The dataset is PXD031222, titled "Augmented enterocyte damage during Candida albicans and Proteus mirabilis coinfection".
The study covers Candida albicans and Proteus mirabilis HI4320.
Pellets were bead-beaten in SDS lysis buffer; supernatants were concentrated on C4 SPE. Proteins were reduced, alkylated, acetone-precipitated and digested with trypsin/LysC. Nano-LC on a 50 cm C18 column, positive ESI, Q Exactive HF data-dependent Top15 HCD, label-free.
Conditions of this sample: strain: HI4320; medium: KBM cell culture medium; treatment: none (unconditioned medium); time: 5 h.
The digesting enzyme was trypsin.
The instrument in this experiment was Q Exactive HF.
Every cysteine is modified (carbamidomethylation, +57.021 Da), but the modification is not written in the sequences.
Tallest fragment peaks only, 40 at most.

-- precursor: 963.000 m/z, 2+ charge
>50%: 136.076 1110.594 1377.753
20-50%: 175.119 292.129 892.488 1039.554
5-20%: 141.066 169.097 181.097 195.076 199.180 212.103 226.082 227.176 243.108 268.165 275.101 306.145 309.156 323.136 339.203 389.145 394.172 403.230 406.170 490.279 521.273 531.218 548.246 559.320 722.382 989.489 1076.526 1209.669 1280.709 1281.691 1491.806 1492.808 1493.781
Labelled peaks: y1 (175.12), y3 (403.23), y5 (559.32), y6 (722.38), y8 (892.49), y9 (1039.55), y10 (1110.59), y11 (1209.67), y12 (1280.71), y13 (1377.75), y14 (1491.81), b3 (306.15), b5 (548.25), b5-NH3 (531.22), int. PA (169.10), int. NP (212.10), int. QN (243.11), int. PAV (268.17), int. YQ (292.13), int. PAVA (339.20), int. YQN (406.17), Y immonium (136.08), y14 isotope (1492.81)
Candidates:
- AAYQNPAVAFGIYGVVER (prob. 0.99)
Elemental formula: C89H133N23O25
Explained intensity: 78%
Observed mass: 1923.985 Da
Order taken from the database: A1-Y3, G11-I12, G14-V15, V16-E17